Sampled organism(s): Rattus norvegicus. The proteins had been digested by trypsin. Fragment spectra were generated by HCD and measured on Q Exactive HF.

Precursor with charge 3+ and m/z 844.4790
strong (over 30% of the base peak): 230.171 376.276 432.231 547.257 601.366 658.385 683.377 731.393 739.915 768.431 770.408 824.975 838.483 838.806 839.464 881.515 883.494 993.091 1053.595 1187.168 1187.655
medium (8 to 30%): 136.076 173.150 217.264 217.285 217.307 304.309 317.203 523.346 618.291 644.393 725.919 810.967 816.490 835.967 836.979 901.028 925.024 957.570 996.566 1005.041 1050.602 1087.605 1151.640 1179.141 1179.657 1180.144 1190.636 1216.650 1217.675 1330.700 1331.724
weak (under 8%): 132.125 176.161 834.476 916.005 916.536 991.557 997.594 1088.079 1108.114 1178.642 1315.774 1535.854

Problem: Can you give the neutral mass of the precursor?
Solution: Neutral mass = 3 × (m/z − 1.00728) = 2530.415 Da.

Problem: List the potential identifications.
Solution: (tmt)-SDDALLK(tmt)NYGLLSC(cam)FK(tmt) [99%]

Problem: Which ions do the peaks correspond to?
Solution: {"imm. Y": 136.076, "tag ion": 230.171, "b(1)": 317.203, "y(1)": 376.276, "b(2)": 432.231, "y(2)": 523.346, "b(3)": 547.257, "b(7)^2": 601.366, "b(4)": 618.291, "b(8)^2": 658.385, "y(3)": 683.377, "b(9)-NH3^2": 731.393, "b(9)^2": 739.915, "b(10)^2": 768.431, "y(4)": 770.408, "b(11)^2": 824.975, "y(10)-NH3^2": 835.967, "precursor-H2O^3": 838.483, "precursor-NH3^3": 838.806, "b(12)^2": 881.515, "y(5)": 883.494, "y(11)^2": 901.028, "b(13)^2": 925.024, "y(12)^2": 957.570, "y(13)^2": 993.091, "y(6)": 996.566, "b(14)^2": 1005.041, "y(14)^2": 1050.602, "y(7)": 1053.595, "y(15)^2": 1108.114, "y(8)": 1216.650, "b(8)": 1315.774, "y(9)": 1330.700, "b(10)": 1535.854}

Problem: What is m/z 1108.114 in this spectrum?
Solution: At m/z 1108.114: y(15)^2, corresponding to the last 15 residues (DDALLKNYGLLSCFK), charge 2+.